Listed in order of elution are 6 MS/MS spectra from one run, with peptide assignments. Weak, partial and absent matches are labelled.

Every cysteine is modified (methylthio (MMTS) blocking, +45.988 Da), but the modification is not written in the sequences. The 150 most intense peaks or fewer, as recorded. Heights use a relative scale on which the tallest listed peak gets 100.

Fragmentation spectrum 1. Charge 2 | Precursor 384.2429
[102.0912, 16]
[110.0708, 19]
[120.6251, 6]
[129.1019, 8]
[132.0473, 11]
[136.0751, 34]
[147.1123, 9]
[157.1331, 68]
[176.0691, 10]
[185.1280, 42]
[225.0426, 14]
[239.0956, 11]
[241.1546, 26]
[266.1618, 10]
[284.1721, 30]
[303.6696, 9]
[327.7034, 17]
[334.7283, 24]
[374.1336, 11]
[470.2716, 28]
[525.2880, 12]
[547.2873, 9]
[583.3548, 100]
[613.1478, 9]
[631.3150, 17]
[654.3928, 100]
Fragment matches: 147.1123 y1, 284.1721 y2, 470.2716 y4, 583.3548 y5, 654.3928 y6, 327.7034 y6^2, 185.1280 b2, 129.1019 y1-H2O, 266.1618 y2-H2O, 157.1331 a2, 110.0708 H immonium
Interpretation: IALSVHK
Match probability: 98%
Alternatives: none in contention
PTMs: none
Backbone bonds with an ion: 5 of 6
Taxon: Homo sapiens
Neutral mass: 766.471 Da
Order not fixed by the main ion series: S4-V5

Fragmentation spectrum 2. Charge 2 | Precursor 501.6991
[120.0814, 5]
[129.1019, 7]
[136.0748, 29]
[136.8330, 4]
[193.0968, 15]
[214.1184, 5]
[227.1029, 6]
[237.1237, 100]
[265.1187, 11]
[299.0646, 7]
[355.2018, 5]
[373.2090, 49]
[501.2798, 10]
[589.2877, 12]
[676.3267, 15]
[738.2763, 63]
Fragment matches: 373.2090 y3, 589.2877 y5, 738.2763 y6, 265.1187 b2, 129.1019 y1-H2O, 355.2018 y3-H2O, 237.1237 a2, 227.1029 internal-EP, 136.0748 Y immonium
Interpretation: TYCSEPEK
Match probability: 90%
Alternatives: none in contention
PTMs: only the fixed ones
Backbone bonds with an ion: 3 of 7
Taxon: Homo sapiens
Neutral mass: 1001.384 Da
Order not fixed by the main ion series: T1-Y2, S4-E5, P6-K8

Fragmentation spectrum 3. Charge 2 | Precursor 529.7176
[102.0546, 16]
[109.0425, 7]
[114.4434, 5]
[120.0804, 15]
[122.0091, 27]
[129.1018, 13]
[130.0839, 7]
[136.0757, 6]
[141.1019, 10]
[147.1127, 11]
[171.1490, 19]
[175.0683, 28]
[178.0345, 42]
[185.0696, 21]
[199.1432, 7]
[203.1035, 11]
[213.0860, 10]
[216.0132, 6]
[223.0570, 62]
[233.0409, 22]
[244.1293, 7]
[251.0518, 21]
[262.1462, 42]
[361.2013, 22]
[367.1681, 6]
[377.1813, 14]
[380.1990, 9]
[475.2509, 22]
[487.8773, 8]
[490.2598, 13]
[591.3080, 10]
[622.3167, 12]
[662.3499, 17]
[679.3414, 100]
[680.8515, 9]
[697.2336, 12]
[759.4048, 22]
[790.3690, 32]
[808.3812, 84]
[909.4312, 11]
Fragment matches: 147.1127 y1, 475.2509 y4, 622.3167 y5, 679.3414 y6, 808.3812 y7, 909.4312 y8, 251.0518 b2, 129.1018 y1-H2O, 130.0839 y1-NH3, 244.1293 y2-H2O, 790.3690 y7-H2O, 233.0409 b2-H2O, 122.0091 a1, 223.0570 a2, 102.0546 E immonium, 120.0804 F immonium
Interpretation: CTEGFNVDK
Match probability: 99%
Alternatives: none in contention
PTMs: only the fixed ones
Backbone bonds with an ion: 6 of 8
Taxon: Homo sapiens
Neutral mass: 1057.421 Da
Order not fixed by the main ion series: N6-D8

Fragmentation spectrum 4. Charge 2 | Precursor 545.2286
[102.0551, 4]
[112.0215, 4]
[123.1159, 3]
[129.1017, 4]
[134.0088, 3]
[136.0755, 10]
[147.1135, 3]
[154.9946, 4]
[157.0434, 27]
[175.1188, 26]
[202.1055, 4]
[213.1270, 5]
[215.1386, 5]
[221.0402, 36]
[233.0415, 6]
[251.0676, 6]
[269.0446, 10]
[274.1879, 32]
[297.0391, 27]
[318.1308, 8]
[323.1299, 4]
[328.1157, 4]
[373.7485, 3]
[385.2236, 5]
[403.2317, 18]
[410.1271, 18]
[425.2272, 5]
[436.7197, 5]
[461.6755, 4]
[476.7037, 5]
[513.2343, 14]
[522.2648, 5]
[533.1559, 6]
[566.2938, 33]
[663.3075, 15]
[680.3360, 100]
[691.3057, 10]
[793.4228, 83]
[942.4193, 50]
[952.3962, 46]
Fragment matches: 175.1188 y1, 274.1879 y2, 403.2317 y3, 566.2938 y4, 680.3360 y5, 793.4228 y6, 942.4193 y7, 297.0391 b2, 410.1271 b3, 385.2236 y3-H2O, 663.3075 y5-NH3, 233.0415 b2-CH4SO, 269.0446 a2, 513.2343 precursor-CH4SO^2, 102.0551 E immonium, 136.0755 Y immonium
Interpretation: M[Oxidation]CLNYEVR
Match probability: 99%
Alternatives: none in contention
PTMs: oxidation on M1
Backbone bonds with an ion: 7 of 7
Taxon: Homo sapiens
Neutral mass: 1088.443 Da
Order not fixed by the main ion series: none

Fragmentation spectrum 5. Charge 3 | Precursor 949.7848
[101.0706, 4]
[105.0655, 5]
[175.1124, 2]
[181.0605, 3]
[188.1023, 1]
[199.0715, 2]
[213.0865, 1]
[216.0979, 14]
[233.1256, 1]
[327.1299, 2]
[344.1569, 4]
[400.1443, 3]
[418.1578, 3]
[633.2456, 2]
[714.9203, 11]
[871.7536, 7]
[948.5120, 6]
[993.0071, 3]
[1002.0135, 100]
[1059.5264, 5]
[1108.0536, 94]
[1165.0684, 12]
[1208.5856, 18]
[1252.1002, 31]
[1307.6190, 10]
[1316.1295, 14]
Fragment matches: 714.9203 y13^2, 1002.0135 y18^2, 1059.5264 y19^2, 1108.0536 y20^2, 216.0979 b2, 344.1569 b3, 633.2456 b6, 993.0071 y18-H2O^2, 1307.6190 y24-H2O^2, 199.0715 b2-NH3, 327.1299 b3-NH3, 188.1023 a2, 213.0865 internal-DP, 418.1578 internal-QSSD, 101.0706 Q immonium
Interpretation: SQQSSDPDPNCVDRPVEGYLAVAVVR
Match probability: 60%
Alternatives: none in contention
Neutral mass: 2846.333 Da

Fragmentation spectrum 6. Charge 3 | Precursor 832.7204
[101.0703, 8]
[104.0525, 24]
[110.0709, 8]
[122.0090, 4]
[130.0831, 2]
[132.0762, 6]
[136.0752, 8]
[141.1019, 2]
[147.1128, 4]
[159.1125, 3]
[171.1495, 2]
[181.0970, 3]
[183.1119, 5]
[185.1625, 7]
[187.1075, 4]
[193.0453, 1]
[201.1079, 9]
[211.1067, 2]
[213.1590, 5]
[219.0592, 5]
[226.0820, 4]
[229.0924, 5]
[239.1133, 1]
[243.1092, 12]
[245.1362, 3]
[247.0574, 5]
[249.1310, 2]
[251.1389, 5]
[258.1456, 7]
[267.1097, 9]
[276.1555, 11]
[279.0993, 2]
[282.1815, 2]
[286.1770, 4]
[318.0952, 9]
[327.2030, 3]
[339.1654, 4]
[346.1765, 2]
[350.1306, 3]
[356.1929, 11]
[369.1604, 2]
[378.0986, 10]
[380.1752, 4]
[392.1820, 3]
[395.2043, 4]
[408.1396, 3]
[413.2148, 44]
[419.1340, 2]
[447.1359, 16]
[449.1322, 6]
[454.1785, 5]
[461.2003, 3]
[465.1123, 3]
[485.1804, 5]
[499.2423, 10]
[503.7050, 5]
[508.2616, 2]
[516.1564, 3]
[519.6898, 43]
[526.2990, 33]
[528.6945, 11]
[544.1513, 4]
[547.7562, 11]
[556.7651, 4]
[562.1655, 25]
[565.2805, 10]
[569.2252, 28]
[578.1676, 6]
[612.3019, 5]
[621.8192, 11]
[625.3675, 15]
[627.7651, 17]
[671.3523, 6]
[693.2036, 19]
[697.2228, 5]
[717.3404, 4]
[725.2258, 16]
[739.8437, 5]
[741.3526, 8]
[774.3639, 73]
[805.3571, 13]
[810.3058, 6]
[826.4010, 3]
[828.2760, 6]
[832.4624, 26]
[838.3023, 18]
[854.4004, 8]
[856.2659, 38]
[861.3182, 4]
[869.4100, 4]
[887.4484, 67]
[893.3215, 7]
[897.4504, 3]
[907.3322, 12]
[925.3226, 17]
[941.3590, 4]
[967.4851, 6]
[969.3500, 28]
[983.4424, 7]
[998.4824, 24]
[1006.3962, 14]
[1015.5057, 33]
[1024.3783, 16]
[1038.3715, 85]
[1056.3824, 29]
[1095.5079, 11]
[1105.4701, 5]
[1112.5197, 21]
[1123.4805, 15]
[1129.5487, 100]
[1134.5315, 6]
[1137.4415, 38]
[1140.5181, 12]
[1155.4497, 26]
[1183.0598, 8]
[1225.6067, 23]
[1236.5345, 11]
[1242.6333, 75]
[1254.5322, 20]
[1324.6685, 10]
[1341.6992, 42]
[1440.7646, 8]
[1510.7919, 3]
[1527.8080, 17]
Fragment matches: 147.1128 y1, 276.1555 y2, 413.2148 y3, 526.2990 y4, 625.3675 y5, 774.3639 y6, 887.4484 y7, 1015.5057 y8, 508.2616 y8^2, 1129.5487 y9, 565.2805 y9^2, 1242.6333 y10, 621.8192 y10^2, 1341.6992 y11, 671.3523 y11^2, 1440.7646 y12, 1527.8080 y13, 1134.5315 y19^2, 1183.0598 y20^2, 378.0986 b3, 449.1322 b4, 693.2036 b6, 856.2659 b7, 969.3500 b8, 1056.3824 b9, 1155.4497 b10, 1254.5322 b11, 258.1456 y2-H2O, 395.2043 y3-H2O, 998.4824 y8-NH3, 1112.5197 y9-NH3, 556.7651 y9-NH3^2, 1225.6067 y10-NH3, 1324.6685 y11-NH3, 1038.3715 b9-H2O, 1137.4415 b10-H2O, 201.1079 a2, 828.2760 a7, 941.3590 a8, 159.1125 internal-SV-CO, 187.1075 internal-SV, 213.1590 internal-VL, 239.1133 internal-HE-CO, 243.1092 internal-NQ, 247.0574 internal-PC, 267.1097 internal-HE, 279.0993 internal-DY, 286.1770 internal-SVV, 318.0952 internal-PCA, 327.2030 internal-VLN, 356.1929 internal-LNQ, 392.1820 internal-DYL, 408.1396 internal-EDY, 447.1359 internal-PCAE, 465.1123 internal-CAED, 562.1655 internal-PCAED, 725.2258 internal-PCAEDY, 101.0703 Q immonium, 104.0525 M immonium, 110.0709 H immonium, 136.0752 Y immonium
Interpretation: MPCAEDYLSVVLNQLCVLHEK
Match probability: 99%
Alternatives: none in contention
PTMs: only the fixed ones
Backbone bonds with an ion: 19 of 20
Taxon: Homo sapiens
Neutral mass: 2495.139 Da
Order not fixed by the main ion series: E5-D6

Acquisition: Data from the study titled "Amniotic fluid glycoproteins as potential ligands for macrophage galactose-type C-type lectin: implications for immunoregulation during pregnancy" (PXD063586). Source organism: Homo sapiens. The sample: material: amniotic fluid. The sample was digested using trypsin. Mass spectrometer: Orbitrap Exploris 480.